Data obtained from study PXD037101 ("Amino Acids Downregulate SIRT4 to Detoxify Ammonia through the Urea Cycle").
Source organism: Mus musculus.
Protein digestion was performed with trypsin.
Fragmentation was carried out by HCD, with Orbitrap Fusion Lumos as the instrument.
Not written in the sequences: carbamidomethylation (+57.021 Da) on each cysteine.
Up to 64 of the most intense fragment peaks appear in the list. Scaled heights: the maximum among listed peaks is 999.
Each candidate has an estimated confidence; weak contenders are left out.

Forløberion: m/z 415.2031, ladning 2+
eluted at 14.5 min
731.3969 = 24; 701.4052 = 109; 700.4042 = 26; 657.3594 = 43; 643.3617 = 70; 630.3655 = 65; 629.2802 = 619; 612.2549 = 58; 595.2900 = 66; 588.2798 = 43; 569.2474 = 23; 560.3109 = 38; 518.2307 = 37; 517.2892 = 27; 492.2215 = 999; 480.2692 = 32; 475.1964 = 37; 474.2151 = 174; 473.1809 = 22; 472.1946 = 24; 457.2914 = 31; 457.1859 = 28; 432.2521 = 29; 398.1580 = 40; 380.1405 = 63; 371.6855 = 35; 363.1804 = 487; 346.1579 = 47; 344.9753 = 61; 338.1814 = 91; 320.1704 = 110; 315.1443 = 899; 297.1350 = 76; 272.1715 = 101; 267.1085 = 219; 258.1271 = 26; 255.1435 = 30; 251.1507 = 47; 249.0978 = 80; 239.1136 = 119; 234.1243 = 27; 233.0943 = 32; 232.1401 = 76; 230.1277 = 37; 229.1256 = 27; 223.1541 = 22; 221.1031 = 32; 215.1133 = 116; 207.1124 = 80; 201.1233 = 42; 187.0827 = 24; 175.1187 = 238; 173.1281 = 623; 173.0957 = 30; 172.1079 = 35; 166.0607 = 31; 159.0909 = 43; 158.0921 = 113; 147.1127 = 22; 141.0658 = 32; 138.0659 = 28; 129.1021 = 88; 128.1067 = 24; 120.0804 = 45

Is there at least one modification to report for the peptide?
None to report.

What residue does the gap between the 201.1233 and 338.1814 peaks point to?
The gap amounts to 137.0581; the matching residue is histidine (H) at residue mass 137.0589.

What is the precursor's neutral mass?
Taking the proton mass 1.00728 off the m/z and then multiplying by 2 gives 828.392 Da.

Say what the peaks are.
175.1187 y1 +R, 232.1401 y2 +G, 363.1804 y3 +M, 492.2215 y4 +E, 629.2802 y5 +H, 315.1443 y5++, 371.6855 y6++ +L, 201.1233 b2 +SL, 338.1814 b3 +H, 158.0921 y1-NH3, 215.1133 y2-NH3, 346.1579 y3-NH3, 474.2151 y4-H2O, 475.1964 y4-NH3, 612.2549 y5-NH3, 320.1704 b3-H2O, 173.1281 a2, 223.1541 internal LH-CO, 239.1136 internal HE-CO, 249.0978 internal HE-H2O, 251.1507 internal LH, 267.1085 internal HE

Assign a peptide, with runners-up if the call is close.
SLHEMGR
How sure: confident, 99%

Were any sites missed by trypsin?
There are none.